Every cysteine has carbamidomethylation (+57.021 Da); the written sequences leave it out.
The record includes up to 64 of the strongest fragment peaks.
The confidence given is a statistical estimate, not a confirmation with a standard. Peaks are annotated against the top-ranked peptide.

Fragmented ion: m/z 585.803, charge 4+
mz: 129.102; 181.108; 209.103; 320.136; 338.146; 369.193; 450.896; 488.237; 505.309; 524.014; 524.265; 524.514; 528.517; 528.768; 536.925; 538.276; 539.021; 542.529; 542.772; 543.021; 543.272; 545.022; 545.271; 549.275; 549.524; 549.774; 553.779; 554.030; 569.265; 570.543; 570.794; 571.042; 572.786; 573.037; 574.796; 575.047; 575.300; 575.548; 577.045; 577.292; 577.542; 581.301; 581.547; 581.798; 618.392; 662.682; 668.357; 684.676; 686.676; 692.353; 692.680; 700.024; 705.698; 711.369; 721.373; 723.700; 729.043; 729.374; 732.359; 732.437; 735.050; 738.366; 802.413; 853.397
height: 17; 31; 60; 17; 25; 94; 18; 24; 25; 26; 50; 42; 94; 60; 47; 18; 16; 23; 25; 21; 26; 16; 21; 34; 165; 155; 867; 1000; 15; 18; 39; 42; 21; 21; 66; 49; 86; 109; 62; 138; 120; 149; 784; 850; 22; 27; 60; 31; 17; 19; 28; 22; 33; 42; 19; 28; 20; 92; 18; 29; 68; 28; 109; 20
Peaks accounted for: 129.102 [y1-H2O] | 181.108 [a2] | 209.103 [b2] | 320.136 [b3-H2O] | 338.146 [b3] | 369.193 [b6^2] | 450.896 [b11^3] | 505.309 [y4] | 536.925 [b13^3] | 581.301 [parent-H2O^4] | 581.547 [parent-NH3^4] | 581.798 [parent-NH3^4 iso1] | 618.392 [y5] | 668.357 [y16^3] | 711.369 [y17^3] | 732.437 [y6] | 735.050 [y18^3] | 802.413 [y13^2] | 853.397 [b14-NH3^2]
Interpretation: HAESRRPSSWREENITRTK
P(correct): 90%
Mods: none
Molecular formula: C97H158N36O32
Matched intensity: 39%
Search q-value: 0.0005
Source protein: Peptidyl-prolyl cis-trans isomerase (LOC113499248, A0A7E5W5F6)
Organism: Trichoplusia ni
Residues whose order the peaks leave open: S4-R6, P7-R11, T16-K19

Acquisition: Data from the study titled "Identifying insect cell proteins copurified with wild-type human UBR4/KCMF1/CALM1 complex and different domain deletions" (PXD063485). Organism(s): Trichoplusia ni. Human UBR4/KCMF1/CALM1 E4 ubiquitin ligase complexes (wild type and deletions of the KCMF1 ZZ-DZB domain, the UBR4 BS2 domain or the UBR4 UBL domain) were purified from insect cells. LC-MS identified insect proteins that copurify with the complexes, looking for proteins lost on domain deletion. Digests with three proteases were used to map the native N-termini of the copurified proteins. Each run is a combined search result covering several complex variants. Experimental condition: strain: High Five cells; material: purified recombinant human UBR4/KCMF1/CALM1 complex with copurified insect proteins; extract: HisTrap affinity and size-exclusion purification. The peptides result from digestion with trypsin. Fragmentation by HCD; spectra measured on Orbitrap Exploris 480.